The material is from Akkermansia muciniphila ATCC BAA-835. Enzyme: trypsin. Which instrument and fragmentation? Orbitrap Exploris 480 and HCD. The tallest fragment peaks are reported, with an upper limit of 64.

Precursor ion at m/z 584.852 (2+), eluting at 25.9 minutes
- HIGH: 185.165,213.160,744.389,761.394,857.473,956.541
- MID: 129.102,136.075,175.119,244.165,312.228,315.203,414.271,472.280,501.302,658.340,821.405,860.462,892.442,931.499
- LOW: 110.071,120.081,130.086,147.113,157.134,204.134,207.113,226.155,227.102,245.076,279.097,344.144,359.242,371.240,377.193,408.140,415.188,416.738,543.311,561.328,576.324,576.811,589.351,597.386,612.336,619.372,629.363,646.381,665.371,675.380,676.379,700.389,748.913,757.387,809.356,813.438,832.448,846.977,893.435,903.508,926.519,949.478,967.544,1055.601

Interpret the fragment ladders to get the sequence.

Precursor at m/z 584.852 and 2+, hence neutral mass 1167.689 Da.

y series, C-terminal end first, starting from the mass of water plus a proton (19.018):
y1 147.113: +128.095 = K
y2 204.134: +57.021 = G
y4 414.271: +210.137 = a gap that may be L/I + P (this step gives no order)
y5 501.302: +87.031 = S
y6 629.363: +128.061 = Q
y7 744.389: +115.026 = D
y8 857.473: +113.084 = L/I
y9 956.541: +99.068 = V
y10 1055.601: +99.060 = V
From the last y ion up to MH+: 113.10 = L/I

b ions: N-terminus first, starting mass one proton (1.007):
b2 213.160: +212.153 = a gap that may be L/I + V (this step gives no order)
b3 312.228: +99.068 = V

Partial sequence: LVVLDQS(210.137 Da)GK. Leu and Ile weigh the same, so both are written L.

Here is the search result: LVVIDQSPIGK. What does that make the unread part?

PI weighs 210.137, for the gap of 210.137.
Peptide mass: 1167.686 Da (calculated).

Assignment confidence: 99%
Peak assignments: 129.10 is y1-H2O; 130.09 is y1-NH3; 147.11 is y1; 185.17 is a2; 204.13 is y2; 213.16 is b2; 312.23 is b3; 414.27 is y4; 501.30 is y5; 612.34 is y6-NH3; 629.36 is y6; 744.39 is y7; 857.47 is y8; 956.54 is y9; 1055.60 is y10
Probably co-isolated: GYRIVGDVAYDEVAPK/3 at m/z 584.64, with 244.17 is y2; 315.20 is y3; 377.19 is b3; 543.31 is y5; 658.34 is y6; 761.39 is b7; 821.41 is y7; 860.46 is b8; 892.44 is y8; 931.50 is b9